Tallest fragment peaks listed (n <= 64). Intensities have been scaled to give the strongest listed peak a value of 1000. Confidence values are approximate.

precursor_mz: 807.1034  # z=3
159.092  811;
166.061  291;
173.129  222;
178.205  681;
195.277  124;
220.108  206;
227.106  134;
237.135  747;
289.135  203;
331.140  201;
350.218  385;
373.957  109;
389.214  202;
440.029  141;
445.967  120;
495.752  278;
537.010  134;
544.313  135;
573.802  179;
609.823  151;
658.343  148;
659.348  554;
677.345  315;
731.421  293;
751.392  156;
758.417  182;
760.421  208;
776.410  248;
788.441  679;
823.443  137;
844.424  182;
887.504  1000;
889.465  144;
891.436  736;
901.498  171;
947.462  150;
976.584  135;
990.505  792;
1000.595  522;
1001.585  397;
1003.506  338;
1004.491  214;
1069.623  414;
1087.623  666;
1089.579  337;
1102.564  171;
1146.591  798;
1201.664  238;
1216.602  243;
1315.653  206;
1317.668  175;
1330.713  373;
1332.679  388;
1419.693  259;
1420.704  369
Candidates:
- SRFIQVGVISWGVVDVC[Carbamidomethyl]KNQK, 99%
Formula: C108H175N31O30S | Calculated mass: 2418.2842 Da | Precursor error: +1.7 ppm | Bonds covered: 12 of 20 | Residues whose order the peaks leave open: S1-V6, C17-K18, N19-K21
Ion assignments: {"159.092": "imm W", "289.135": "int C[Carbamidomethyl]K", "331.140": "int SWG", "389.214": "y3", "495.752": "y8²⁺", "544.313": "b10²⁺", "573.802": "y10²⁺", "677.345": "y5", "731.421": "b6", "776.410": "y6", "788.441": "b7", "887.504": "b8", "891.436": "y7", "990.505": "y8", "1000.595": "b9", "1069.623": "b10-H2O", "1087.623": "b10", "1089.579": "y9", "1146.591": "y10", "1315.653": "y11-NH3", "1330.713": "b12", "1332.679": "y11", "1419.693": "y12", "1420.704": "y12 M+1"}

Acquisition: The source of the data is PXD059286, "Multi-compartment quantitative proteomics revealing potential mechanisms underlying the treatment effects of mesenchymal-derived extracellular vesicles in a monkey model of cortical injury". The biological source of the sample is Macaca mulatta. Sample details: material: depleted plasma; health: cortical injury of primary motor cortex; time: 14 days after injury (before second infusion). Proteolysis was carried out with trypsin. Precursors were fragmented using HCD; instrument: Orbitrap Fusion Lumos.